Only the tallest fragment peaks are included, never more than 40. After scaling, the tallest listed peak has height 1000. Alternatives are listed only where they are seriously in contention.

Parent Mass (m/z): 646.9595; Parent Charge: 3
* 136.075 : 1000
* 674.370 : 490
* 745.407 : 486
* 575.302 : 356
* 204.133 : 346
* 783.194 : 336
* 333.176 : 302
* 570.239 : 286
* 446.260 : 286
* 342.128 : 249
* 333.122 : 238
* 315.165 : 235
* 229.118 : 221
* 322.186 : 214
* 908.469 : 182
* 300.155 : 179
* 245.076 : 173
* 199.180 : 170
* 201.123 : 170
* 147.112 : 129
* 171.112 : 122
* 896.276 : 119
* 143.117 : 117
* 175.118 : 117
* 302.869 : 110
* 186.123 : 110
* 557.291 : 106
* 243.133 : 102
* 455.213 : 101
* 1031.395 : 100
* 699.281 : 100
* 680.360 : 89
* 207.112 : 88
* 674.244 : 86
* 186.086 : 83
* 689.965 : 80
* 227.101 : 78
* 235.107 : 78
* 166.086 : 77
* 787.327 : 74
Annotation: 147.11 [y1 +K], 204.13 [y2 +G], 333.18 [y3 +E], 446.26 [y4 +I], 575.30 [y5 +E], 674.37 [y6 +V], 745.41 [y7 +A], 908.47 [y8 +Y], 186.09 [b2 +NA], 333.12 [b3 +M[Oxidation]], 674.24 [b6 +PED], 787.33 [b7 +I], 1031.40 [b9 +DE], 186.12 [y2-H2O], 315.17 [y3-H2O], 557.29 [y5-H2O], 143.12 [internal AV-CO], 171.11 [internal AV], 201.12 [internal DI-CO], 207.11 [internal YA-CO], 227.10 [internal PE], 229.12 [internal DI], 235.11 [internal YA], 243.13 [internal EI], 245.08 [internal ED], 300.16 [internal AVE], 342.13 [internal PED], 455.21 [internal PEDI], 570.24 [internal PEDID], 699.28 [internal PEDIDE], 136.08 [Y immonium]
Matches:
1. NAM[Oxidation]PEDIDEYAVEIEGK, 0.99
Formula: C82H127N19O33S | Precursor mass error: +0.1 ppm | Matched intensity: 84% | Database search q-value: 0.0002 | Source protein: Titin (Ttn, A2ASS6) | Organism: Mus musculus | Measured neutral mass: 1937.857 Da | Order taken from the database: N1-A2, P4-D6, D8-E9

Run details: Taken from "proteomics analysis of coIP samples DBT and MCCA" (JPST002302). Sample source (organism): Mus musculus. Sample details: genotype: wild type; treatment: anti-MCCA antibody pull-down. The proteins had been digested by trypsin. Instrument: Q Exactive; fragmentation: HCD.